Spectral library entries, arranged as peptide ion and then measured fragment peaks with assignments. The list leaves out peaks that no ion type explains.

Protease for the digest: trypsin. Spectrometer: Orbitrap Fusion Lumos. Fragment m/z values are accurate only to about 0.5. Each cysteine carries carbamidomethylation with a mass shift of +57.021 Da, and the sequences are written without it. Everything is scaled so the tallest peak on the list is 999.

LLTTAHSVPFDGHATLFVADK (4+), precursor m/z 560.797
110.20 175 Imm-H
120.23 78 Imm-F
129.20 90 y1-18
147.17 125 y1
199.20 742 a2
209.17 55 b2-18
227.25 222 b2
262.16 158 y2
310.26 58 b3-18
333.24 152 y3
411.32 91 b4-18
432.29 65 y4
473.52 103 y13^3+
501.50 135 y9^2+
530.09 243 y10^2+
579.30 167 y5
581.21 265 y16^3+
587.50 143 y11^2+
604.88 174 y17^3+
611.40 87 b12-18^2+
638.62 142 y18^3+
660.99 89 y12^2+
672.30 999 y19^3+
692.36 98 y6
709.38 463 y13^2+
758.87 57 y14^2+
793.44 172 y7
794.48 63 y7 M+1
802.62 97 y15^2+
864.49 160 y8
865.46 73 y8 M+1
870.90 52 y16^2+
ID confidence: 0.99

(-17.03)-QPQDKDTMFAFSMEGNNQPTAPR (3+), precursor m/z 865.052
104.12 84 Imm-M
120.17 742 Imm-F
169.12 76 b3^2+
175.16 192 y1
191.05 101 b2-18
255.15 100 y2-17
272.25 821 y2
337.19 105 b3
343.24 162 y3
444.31 76 y4
541.35 999 y5
573.25 118 b10^2+
669.37 154 y6
695.42 160 b6
783.37 123 y7
796.29 176 b7
897.61 122 y8 or b16-17^2+
909.34 86 b8-18
927.40 335 b8
937.41 128 y9-17
954.41 517 y9
1074.57 98 b9
1083.50 236 y10
1145.51 160 b10
1214.57 83 y11
ID confidence: 0.99

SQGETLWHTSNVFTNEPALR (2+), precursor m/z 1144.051
110.21 286 Imm-H
175.11 999 y1
216.13 276 b2
288.25 321 y2
402.22 380 b4
456.30 809 y4
457.21 229 y4 M+1
475.22 324 a5
503.25 422 b5
585.36 316 y5
598.32 321 b6-18
615.35 278 y11-18^2+
616.29 307 b6
699.34 329 y6
743.38 428 y13^2+
800.45 371 y7
947.44 406 y8
1046.52 253 y9
1134.87 331 parent-18^2+
1247.70 292 y11
1348.67 242 y12
ID confidence: 0.90

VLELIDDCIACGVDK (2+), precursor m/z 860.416
130.13 151 y1-17
147.17 192 y1
185.19 854 a2
213.30 884 b2
262.20 220 y2
342.21 999 b3
418.28 227 y4
427.25 171 a4
455.31 548 b4
456.30 108 b4 M+1
540.35 120 a5
568.40 166 b5
578.27 289 y5
649.27 476 y6
762.42 171 y7
851.67 131 parent-18^2+
922.39 206 y8
1037.45 310 y9
1152.48 797 y10
1153.43 108 y10 M+1
1265.54 375 y11
1378.56 114 y12
ID confidence: 0.99

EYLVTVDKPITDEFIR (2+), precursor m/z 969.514
120.09 461 Imm-F
136.21 112 Imm-Y
175.21 254 y1
265.18 347 a2
275.18 123 b2-18
288.23 119 y2
293.23 845 b2
388.18 338 b3-18
406.35 465 b3
417.35 100 y3-18
435.33 128 y3
505.36 208 b4
560.13 129 y9^2+
564.34 351 y4
588.36 183 b5-18
717.57 131 y12^2+
767.23 128 y13^2+
823.52 104 y14^2+
960.80 107 parent-18^2+
990.53 999 y8
991.45 145 y8 M+1
1118.59 316 y9
1233.64 261 y10
1332.77 106 y11
1433.79 190 y12
ID confidence: 0.99